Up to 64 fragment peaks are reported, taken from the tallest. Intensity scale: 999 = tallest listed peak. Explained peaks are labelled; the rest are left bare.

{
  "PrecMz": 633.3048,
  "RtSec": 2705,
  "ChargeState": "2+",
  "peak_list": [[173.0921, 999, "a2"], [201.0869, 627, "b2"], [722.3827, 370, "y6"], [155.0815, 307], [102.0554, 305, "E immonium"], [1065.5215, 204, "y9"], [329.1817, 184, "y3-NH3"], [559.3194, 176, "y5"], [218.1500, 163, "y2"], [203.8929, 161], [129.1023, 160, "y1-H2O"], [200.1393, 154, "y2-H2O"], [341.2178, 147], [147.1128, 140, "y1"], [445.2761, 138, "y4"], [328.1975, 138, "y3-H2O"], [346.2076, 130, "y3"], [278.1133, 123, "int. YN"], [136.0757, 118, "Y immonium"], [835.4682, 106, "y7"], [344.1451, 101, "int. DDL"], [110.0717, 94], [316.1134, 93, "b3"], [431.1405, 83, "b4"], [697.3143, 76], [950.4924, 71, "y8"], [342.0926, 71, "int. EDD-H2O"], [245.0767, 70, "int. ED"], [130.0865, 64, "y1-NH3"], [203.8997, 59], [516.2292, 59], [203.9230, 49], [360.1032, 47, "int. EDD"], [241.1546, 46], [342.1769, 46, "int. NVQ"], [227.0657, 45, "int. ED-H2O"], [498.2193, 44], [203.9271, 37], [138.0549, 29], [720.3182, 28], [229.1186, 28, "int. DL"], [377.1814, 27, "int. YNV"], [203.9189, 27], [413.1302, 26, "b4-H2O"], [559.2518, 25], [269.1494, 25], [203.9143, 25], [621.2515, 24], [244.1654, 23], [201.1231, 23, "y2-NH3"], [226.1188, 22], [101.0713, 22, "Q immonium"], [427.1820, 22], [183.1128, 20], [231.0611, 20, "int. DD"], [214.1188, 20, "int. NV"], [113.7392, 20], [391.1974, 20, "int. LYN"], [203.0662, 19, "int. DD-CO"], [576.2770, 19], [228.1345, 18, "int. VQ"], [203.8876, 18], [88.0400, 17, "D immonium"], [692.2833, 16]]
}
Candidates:
* AEDDLYNVQAK: 0.99
Monoisotopic mass: 1264.5935 Da
Precursor mass error: +1.2 ppm
Explained intensity: 78%
Bond coverage: 9 of 10
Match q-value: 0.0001

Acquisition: Digestion: trypsin. Tandem mass spectra were obtained on Q Exactive.